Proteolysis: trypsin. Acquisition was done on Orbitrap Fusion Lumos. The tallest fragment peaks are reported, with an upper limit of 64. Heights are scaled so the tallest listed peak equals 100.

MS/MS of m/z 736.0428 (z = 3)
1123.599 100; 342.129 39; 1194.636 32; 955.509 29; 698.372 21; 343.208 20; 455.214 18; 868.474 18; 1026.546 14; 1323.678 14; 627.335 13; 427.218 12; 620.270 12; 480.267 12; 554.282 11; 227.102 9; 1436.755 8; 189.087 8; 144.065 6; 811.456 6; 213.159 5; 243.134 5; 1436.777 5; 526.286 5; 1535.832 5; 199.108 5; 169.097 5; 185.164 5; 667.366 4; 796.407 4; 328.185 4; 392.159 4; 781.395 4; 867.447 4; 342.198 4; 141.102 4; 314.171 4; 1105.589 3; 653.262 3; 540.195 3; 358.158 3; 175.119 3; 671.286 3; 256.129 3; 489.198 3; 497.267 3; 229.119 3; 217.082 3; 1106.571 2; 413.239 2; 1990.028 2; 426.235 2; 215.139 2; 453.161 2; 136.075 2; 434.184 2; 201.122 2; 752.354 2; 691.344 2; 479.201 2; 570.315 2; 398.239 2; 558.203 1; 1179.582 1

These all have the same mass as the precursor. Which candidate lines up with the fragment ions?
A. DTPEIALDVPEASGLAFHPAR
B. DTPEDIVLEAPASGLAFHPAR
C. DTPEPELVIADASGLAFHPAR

Option B.

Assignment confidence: 99%
Peak labels: 175.119 y1 | 343.208 y3 | 480.267 y4 | 627.335 y5 | 314.171 y5++ | 698.372 y6 | 811.456 y7 | 868.474 y8 | 955.509 y9 | 1026.546 y10 | 1123.599 y11 | 1194.636 y12 | 1323.678 y13 | 1436.755 y14 | 1535.832 y15 | 1990.028 y19 | 217.082 b2 | 558.203 b5 | 671.286 b6 | 1105.589 y11-H2O | 1106.571 y11-NH3 | 540.195 b5-H2O | 189.087 a2 | 141.102 internal-AP-CO | 169.097 internal-AP | 185.164 internal-IV-CO | 199.108 internal-TP | 201.122 internal-DI-CO | 213.159 internal-IV | 215.139 internal-LE-CO | 227.102 internal-PE | 229.119 internal-DI | 243.134 internal-LE | 256.129 internal-PAS | 328.185 internal-DIV | 342.129 internal-PED | 358.158 internal-EDI | 413.239 internal-VLEA | 426.235 internal-PASGL | 455.214 internal-PEDI | 497.267 internal-PASGLA | 554.282 internal-PEDIV | 667.366 internal-PEDIVL